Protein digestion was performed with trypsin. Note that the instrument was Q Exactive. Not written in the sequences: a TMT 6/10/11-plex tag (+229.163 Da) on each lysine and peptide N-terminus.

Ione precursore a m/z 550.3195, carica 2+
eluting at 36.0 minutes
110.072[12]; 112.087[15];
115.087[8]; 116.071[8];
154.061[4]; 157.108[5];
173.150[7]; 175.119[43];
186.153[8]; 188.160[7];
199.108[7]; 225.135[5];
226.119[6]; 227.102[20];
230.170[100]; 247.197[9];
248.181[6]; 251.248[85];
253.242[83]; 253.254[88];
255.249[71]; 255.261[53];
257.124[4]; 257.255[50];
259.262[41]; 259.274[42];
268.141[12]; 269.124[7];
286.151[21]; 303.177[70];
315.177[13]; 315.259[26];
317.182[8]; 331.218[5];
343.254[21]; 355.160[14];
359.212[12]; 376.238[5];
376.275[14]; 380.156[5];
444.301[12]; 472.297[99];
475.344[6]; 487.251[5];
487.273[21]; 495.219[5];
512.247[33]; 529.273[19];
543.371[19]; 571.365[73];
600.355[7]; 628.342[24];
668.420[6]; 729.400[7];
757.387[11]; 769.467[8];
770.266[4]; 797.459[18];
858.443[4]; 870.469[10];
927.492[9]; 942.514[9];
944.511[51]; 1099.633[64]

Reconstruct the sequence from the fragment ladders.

The neutral mass is 1098.624 Da for the 2+ precursor at m/z 550.3195.

The y series goes from the C-terminus, and its starting value is water plus a proton (19.018):
y1 175.119: +156.101 = R
y2 303.177: +128.058 = Q
y4 529.273: +226.096 = a gap that fits E + P (order open)
y5 628.342: +99.069 = V
y6 757.387: +129.045 = E
Remainder from the last y ion to MH+: 342.24 = L/I with the terminal +229.16

For the b series, read from the N-terminus and start from a proton (1.007):
b1 343.254: +342.247 = L/I with the terminal +229.16
b2 472.297: +129.043 = E
b3 571.365: +99.068 = V
b4 668.420: +97.055 = P
b5 797.459: +129.039 = E
From the final b ion to the full peptide (MH+, water subtracted): 284.16 = a gap that fits Q + R (order open)

Match: IEVPEQR, calculated mass 1098.624 Da. Note that the steps do not separate L from I.

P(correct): 99%
Annotation:
mz,ion
112.087,Imm-R-NH3
157.108,y1-H2O
175.119,y1
230.170,tag ion
286.151,y2-NH3
303.177,y2
315.259,a1
343.254,b1
355.160,internal PEQ
444.301,a2
472.297,b2
512.247,y4-NH3
529.273,y4
543.371,a3
571.365,b3
628.342,y5
668.420,b4
757.387,y6
769.467,a5
797.459,b5
1099.633,p